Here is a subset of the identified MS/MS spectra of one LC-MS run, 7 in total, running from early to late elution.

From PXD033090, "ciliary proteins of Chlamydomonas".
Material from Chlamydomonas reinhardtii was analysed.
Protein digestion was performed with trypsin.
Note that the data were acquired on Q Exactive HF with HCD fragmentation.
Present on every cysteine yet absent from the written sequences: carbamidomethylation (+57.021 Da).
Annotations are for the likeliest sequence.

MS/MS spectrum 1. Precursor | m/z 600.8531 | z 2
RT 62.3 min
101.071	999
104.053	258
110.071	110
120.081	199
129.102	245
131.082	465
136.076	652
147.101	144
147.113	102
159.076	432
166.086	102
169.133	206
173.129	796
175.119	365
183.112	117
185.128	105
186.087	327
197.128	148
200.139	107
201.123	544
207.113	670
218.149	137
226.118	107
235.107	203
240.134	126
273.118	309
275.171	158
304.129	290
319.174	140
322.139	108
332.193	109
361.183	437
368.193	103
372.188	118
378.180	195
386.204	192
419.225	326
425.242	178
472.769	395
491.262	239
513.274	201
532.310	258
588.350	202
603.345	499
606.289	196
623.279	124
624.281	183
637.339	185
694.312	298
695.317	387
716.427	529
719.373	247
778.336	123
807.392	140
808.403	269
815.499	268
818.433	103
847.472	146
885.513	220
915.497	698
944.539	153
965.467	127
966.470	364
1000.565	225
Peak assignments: [(101.071, "immonium Q"), (129.102, "y1-H2O"), (147.113, "y1"), (173.129, "a2"), (183.112, "b2-H2O"), (200.139, "y2-H2O"), (201.123, "b2"), (218.149, "y2"), (240.134, "b3-H2O"), (273.118, "int(SGQ)"), (332.193, "y3"), (368.193, "b4-H2O"), (372.188, "int(SGQV)"), (386.204, "b4"), (419.225, "y4"), (532.310, "y5"), (603.345, "y6"), (716.427, "y7"), (815.499, "y8")]
Call: LSGQVLALSNAK
Estimated probability: 99%
Another precursor seems to contribute: AYSALAFDGER/2 at m/z 600.29, with y1 175.119, b2 235.107, b3 322.139, y3 361.183, y5 623.279, y6 694.312, y9 965.467

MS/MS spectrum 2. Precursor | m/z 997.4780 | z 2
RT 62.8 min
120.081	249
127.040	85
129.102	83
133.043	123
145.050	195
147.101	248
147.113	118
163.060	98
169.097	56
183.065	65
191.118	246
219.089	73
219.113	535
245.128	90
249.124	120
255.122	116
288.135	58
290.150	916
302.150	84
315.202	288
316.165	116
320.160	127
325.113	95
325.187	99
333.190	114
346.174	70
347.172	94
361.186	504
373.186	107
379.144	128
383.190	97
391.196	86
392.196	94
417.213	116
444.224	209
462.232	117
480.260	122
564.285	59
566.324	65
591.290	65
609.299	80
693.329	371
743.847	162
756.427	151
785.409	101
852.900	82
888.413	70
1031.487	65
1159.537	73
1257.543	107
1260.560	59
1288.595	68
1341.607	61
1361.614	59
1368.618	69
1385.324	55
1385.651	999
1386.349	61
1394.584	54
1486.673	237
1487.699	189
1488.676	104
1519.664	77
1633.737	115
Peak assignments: [(120.081, "immonium F"), (129.102, "y1-H2O"), (133.043, "immonium C(cam)"), (147.113, "y1"), (169.097, "int(PA)"), (191.118, "a2"), (219.113, "b2"), (249.124, "int(FT)"), (290.150, "b3"), (302.150, "int(AFT-H2O)"), (315.202, "y3"), (320.160, "int(AFT)"), (333.190, "a4"), (346.174, "int(FTP)"), (361.186, "b4"), (383.190, "int(PSTP)"), (391.196, "int(AAFT)"), (417.213, "int(AFTP)"), (591.290, "b6-H2O"), (609.299, "b6"), (693.329, "y12(2+)"), (743.847, "y13(2+)"), (756.427, "y7"), (852.900, "y15(2+)"), (888.413, "y16(2+)"), (1031.487, "y9"), (1159.537, "y10"), (1288.595, "y11"), (1368.618, "y12-NH3"), (1385.651, "y12"), (1486.673, "y13"), (1633.737, "y14")]
Call: AFAAFTPEQCDRPSTPAK
Estimated probability: 99%

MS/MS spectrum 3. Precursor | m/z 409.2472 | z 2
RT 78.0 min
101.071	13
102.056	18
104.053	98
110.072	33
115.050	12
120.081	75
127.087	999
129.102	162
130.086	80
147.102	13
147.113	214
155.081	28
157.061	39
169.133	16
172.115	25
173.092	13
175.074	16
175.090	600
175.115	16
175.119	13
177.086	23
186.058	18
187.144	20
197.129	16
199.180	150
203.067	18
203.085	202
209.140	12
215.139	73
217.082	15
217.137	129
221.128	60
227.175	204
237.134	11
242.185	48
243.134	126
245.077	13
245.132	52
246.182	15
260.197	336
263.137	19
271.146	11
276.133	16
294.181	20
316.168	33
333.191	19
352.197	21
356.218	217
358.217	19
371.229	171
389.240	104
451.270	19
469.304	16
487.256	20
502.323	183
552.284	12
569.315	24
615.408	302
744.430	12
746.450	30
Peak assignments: [(102.056, "immonium E"), (104.053, "immonium M"), (129.102, "y1-H2O"), (130.086, "y1-NH3"), (147.113, "y1"), (175.090, "a2"), (199.180, "int(LL-CO)"), (203.085, "b2"), (215.139, "int(LE-CO)"), (217.137, "int(ML-CO)"), (227.175, "int(LL)"), (242.185, "y2-H2O"), (243.134, "int(LE)"), (245.132, "int(ML)"), (260.197, "y2"), (316.168, "b3"), (356.218, "int(LLE)"), (358.217, "int(MLL)"), (371.229, "y3-H2O"), (389.240, "y3"), (469.304, "int(LLEL)"), (487.256, "int(MLLE)"), (502.323, "y4"), (615.408, "y5"), (746.450, "y6")]
Call: AMLLELK
Estimated probability: 99%

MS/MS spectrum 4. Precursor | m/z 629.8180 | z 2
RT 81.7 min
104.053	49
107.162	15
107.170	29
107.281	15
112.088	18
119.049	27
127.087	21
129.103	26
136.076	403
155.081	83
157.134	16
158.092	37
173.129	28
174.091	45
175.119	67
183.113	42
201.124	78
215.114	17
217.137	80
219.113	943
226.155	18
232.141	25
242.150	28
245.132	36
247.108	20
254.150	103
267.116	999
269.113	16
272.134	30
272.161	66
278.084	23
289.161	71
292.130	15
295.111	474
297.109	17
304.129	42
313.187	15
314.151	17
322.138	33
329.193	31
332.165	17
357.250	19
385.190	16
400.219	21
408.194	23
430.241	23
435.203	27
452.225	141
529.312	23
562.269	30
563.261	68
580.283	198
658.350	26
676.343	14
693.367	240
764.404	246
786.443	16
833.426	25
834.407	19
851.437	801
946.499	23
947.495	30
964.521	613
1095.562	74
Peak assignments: [(104.053, "immonium M"), (112.088, "immonium R-NH3"), (136.076, "immonium Y"), (158.092, "y1-NH3"), (173.129, "int(IS-CO)"), (175.119, "y1"), (183.113, "int(IS-H2O)"), (201.124, "int(IS)"), (215.114, "y2-NH3"), (217.137, "int(MI-CO)"), (232.141, "y2"), (242.150, "int(IQ)"), (245.132, "int(MI)"), (254.150, "int(ISA-H2O)"), (267.116, "a2"), (272.134, "y3-NH3"), (272.161, "int(ISA)"), (289.161, "y3"), (292.130, "int(QY)"), (295.111, "b2"), (313.187, "int(AIQ)"), (314.151, "int(MIS-H2O)"), (332.165, "int(MIS)"), (400.219, "int(SAIQ)"), (408.194, "b3"), (435.203, "y4-NH3"), (452.225, "y4"), (563.261, "y5-NH3"), (580.283, "y5"), (676.343, "y6-NH3"), (693.367, "y6"), (764.404, "y7"), (833.426, "y8-H2O"), (834.407, "y8-NH3"), (851.437, "y8"), (947.495, "y9-NH3"), (964.521, "y9"), (1095.562, "y10")]
Call: YMISAIQYGGR
Estimated probability: 99%

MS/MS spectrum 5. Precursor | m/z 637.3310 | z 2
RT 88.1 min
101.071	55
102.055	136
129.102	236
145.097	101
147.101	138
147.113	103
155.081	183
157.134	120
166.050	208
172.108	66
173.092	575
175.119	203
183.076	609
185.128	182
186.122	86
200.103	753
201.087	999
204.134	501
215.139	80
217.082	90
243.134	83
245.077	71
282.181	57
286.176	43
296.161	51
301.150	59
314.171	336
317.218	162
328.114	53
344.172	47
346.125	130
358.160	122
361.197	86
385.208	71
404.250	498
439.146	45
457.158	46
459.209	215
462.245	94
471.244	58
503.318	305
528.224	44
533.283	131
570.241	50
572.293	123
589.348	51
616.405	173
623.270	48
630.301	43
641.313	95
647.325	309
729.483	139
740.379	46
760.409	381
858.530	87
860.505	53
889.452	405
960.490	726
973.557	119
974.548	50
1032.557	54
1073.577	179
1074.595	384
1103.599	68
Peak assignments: [(102.055, "immonium E"), (157.134, "int(IA-CO)"), (173.092, "a2"), (175.119, "y1"), (183.076, "b2-H2O"), (185.128, "int(IA)"), (201.087, "b2"), (215.139, "int(EI-CO)"), (243.134, "int(EI)"), (286.176, "a3"), (296.161, "b3-H2O"), (314.171, "b3"), (344.172, "y2-NH3"), (361.197, "y2"), (385.208, "b4"), (462.245, "y3"), (533.283, "y4"), (630.301, "y5-NH3"), (647.325, "y5"), (760.409, "y6"), (889.452, "y7"), (960.490, "y8"), (1073.577, "y9")]
Call: AEIAELNATWR
Estimated probability: 99%
Another precursor seems to contribute: AQTDELIVSIGK/2 at m/z 637.35, with y1 147.113, b2 200.103, y2 204.134, b3 301.150, y3 317.218, y4 404.250, y5 503.318, y6 616.405, y7 729.483, y8 858.530, y9 973.557

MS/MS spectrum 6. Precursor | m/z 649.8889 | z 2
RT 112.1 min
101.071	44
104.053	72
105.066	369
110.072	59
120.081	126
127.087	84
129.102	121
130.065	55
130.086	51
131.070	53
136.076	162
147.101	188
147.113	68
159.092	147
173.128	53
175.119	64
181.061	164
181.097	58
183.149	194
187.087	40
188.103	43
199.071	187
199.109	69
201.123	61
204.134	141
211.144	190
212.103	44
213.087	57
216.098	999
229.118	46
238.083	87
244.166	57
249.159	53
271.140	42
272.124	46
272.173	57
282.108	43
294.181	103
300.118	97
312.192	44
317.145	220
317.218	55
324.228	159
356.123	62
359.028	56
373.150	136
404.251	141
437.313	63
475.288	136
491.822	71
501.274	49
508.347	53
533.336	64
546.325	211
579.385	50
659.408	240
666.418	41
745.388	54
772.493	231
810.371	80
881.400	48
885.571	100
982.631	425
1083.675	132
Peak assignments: [(101.071, "immonium Q"), (129.102, "y1-H2O"), (130.086, "y1-NH3"), (147.113, "y1"), (173.128, "int(SL-CO)"), (181.097, "int(TP-H2O)"), (183.149, "int(PL-CO)"), (188.103, "a2"), (199.071, "b2-NH3"), (199.109, "int(TP)"), (201.123, "int(SL)"), (204.134, "y2"), (211.144, "int(PL)"), (216.098, "b2"), (294.181, "int(TPL-H2O)"), (300.118, "b3-NH3"), (312.192, "int(TPL)"), (317.145, "b3"), (317.218, "y3"), (324.228, "int(PLL)"), (404.251, "y4"), (437.313, "int(PLLL)"), (475.288, "y5"), (491.822, "y10(2+)"), (508.347, "int(PLLLA)"), (533.336, "y11-H2O(2+)"), (546.325, "y6"), (579.385, "int(PLLLAA)"), (659.408, "y7"), (772.493, "y8"), (885.571, "y9"), (982.631, "y10"), (1083.675, "y11")]
Call: SQTPLLLAASLGK
Estimated probability: 99%

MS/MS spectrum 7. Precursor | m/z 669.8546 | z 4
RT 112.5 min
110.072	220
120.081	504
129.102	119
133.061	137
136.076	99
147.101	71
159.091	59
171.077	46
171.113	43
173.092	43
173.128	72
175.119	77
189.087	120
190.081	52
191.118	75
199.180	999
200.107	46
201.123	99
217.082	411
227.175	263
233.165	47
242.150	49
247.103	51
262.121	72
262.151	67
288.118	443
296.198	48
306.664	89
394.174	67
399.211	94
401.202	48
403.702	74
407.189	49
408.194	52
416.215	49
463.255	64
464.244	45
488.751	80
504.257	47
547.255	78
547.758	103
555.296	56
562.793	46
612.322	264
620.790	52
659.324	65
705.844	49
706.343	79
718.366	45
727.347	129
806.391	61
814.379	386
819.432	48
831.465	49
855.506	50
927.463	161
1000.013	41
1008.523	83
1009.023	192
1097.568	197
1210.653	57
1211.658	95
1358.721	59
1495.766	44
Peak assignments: [(110.072, "immonium H"), (120.081, "immonium F"), (171.113, "int(IG)"), (173.128, "int(IS-CO)"), (175.119, "y1"), (189.087, "int(SE-CO)"), (199.180, "a2"), (200.107, "y3(2+)"), (201.123, "int(IS)"), (217.082, "int(SE)"), (227.175, "b2"), (262.151, "y2"), (288.118, "int(SEA)"), (296.198, "b3-H2O"), (306.664, "y6(2+)"), (399.211, "y3"), (401.202, "int(ISEA)"), (555.296, "y5"), (612.322, "y6"), (659.324, "int(PSHTVH)"), (727.347, "y7"), (814.379, "y8"), (927.463, "y9"), (1000.013, "y19-NH3(2+)"), (1008.523, "y19(2+)"), (1009.023, "y19(2+) M+1"), (1097.568, "y11"), (1210.653, "y12")]
Call: LISEAFPSHTVHFIGLLSDGGVHSR
Estimated probability: 99%